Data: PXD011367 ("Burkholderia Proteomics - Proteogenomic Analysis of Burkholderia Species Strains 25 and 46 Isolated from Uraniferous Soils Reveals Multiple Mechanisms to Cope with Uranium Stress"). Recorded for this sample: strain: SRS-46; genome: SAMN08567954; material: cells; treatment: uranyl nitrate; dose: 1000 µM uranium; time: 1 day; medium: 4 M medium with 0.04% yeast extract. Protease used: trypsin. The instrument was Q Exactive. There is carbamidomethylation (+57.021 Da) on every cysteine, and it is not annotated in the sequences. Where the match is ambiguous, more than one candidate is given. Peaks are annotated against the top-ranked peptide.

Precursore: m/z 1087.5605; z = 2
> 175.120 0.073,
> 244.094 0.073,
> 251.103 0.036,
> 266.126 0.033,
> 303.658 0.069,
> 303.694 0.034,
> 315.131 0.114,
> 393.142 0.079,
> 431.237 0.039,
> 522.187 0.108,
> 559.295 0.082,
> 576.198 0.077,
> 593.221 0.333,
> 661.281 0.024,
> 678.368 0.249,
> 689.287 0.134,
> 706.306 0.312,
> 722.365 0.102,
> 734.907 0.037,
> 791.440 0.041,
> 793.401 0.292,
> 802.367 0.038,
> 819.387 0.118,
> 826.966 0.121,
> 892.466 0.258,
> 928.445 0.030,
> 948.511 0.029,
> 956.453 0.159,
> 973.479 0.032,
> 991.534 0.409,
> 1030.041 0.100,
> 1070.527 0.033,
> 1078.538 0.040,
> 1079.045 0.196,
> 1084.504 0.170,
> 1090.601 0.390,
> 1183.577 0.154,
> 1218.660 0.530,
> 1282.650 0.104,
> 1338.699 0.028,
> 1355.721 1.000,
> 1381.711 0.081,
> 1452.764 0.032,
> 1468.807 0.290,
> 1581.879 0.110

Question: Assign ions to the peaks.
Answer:
| m/z | ion |
|---|---|
| 175.120 | y1 |
| 431.237 | y4 |
| 559.295 | y5 |
| 722.365 | y6 |
| 793.401 | y7 |
| 892.466 | y8 |
| 991.534 | y9 |
| 1090.601 | y10 |
| 1218.660 | y11 |
| 1355.721 | y12 |
| 678.368 | y12^2+ |
| 1468.807 | y13 |
| 734.907 | y13^2+ |
| 1581.879 | y14 |
| 791.440 | y14^2+ |
| 826.966 | y15^2+ |
| 948.511 | y17^2+ |
| 1030.041 | y18^2+ |
| 393.142 | b3 |
| 522.187 | b4 |
| 593.221 | b5 |
| 706.306 | b6 |
| 819.387 | b7 |
| 956.453 | b8 |
| 1084.504 | b9 |
| 1183.577 | b10 |
| 1282.650 | b11 |
| 1381.711 | b12 |
| 1452.764 | b13 |
| 1338.699 | y12-17 |
| 576.198 | b5-17 |
| 689.287 | b6-17 |
| 802.367 | b7-17 |
| 251.103 | a2 |
| 1079.045 | precursor-17^2+ |
| 244.094 | internal NE |
| 266.126 | internal HQ |
| 315.131 | internal NEA |

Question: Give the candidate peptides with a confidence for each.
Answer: DYNEALIHQVVVAYQANAR
Certainty: confident
Other possibilities: none in contention

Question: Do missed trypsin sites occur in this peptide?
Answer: None.

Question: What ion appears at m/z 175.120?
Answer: For m/z 175.120, the assignment is y1: the last residue (R), charge 1+.

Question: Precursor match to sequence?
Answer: The calculated m/z comes out at 1087.5531, for an error of +6.8 ppm.

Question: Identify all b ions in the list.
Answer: b3, b4, b5, b6, b7, b8, b9, b10, b11, b12 and b13.